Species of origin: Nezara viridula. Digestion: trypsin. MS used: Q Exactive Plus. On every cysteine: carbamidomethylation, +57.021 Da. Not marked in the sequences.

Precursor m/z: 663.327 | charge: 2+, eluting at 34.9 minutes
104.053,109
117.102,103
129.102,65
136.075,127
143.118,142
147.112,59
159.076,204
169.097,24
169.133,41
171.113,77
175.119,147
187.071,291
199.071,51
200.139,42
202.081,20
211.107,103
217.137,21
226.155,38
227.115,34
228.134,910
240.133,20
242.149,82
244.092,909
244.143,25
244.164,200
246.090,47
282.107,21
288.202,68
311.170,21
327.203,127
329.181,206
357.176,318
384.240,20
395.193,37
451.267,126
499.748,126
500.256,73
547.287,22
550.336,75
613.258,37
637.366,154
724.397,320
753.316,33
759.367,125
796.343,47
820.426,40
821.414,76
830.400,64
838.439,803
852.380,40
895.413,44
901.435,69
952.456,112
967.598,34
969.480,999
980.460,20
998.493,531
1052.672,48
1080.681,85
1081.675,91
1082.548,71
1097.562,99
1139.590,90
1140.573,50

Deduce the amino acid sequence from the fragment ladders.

The precursor has m/z 663.327 and charge 2+, which gives a neutral mass of 1324.639 Da.

From the C-terminus, the y series, with water plus one proton (19.018) as its origin:
y1 175.119: +156.101 = R
y2 288.202: +113.083 = L/I
y3 451.267: +163.065 = Y
y4 550.336: +99.069 = V
y5 637.366: +87.030 = S
y6 724.397: +87.031 = S
y7 838.439: +114.042 = N
y8 969.480: +131.041 = M
y10 1139.590: +170.110 = possibly A + V, or G + L/I
Step from the last y ion to MH+: 186.06 = possibly A + D, or E + G

From a start of one proton (1.007), the b ions read from the N-terminal end:
b? 187.071: +186.064 = possibly W, or A + D, or E + G
b? 244.092: +57.021 = G
b? 357.176: +113.084 = L/I

Partial sequence: [186.064 Da]GLMNSSVYLR. Mass does not tell L from I, so L stands for either.

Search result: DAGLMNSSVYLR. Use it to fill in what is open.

186.064: DA, 186.064 by calculation
Total: 1324.645 Da calculated, 1324.639 Da from the precursor.

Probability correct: 99%
Assignments:
175.119 y1
288.202 y2
451.267 y3
550.336 y4
637.366 y5
724.397 y6
838.439 y7
969.480 y8
1139.590 y10
187.071 b2
244.092 b3
357.176 b4
820.426 y7-H2O
821.414 y7-NH3
952.456 y8-NH3
159.076 a2
329.181 a4
143.118 GL-CO internal
171.113 GL internal
202.081 NS internal
242.149 AGL internal
246.090 MN internal
104.053 imm(M)
136.075 imm(Y)
Probable second peptide in the scan: VQVPAAPDDWVK, charge 2, m/z 662.85; its peaks: y1 147.112, b2 228.134, b3 327.203, y4 547.287, y6 759.367, y7 830.400, y8 901.435, y9 998.493, y10 1097.562